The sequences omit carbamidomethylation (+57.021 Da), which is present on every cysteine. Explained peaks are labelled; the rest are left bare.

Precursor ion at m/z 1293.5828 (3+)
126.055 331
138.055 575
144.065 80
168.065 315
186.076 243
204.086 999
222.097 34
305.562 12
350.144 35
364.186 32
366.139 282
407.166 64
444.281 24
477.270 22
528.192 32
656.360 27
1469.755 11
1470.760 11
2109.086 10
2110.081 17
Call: no peptide assigned

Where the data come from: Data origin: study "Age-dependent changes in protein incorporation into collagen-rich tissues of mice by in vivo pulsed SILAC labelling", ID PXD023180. The sample under study is from Mus musculus. Proteolytic enzyme: trypsin. The data were collected using HCD fragmentation.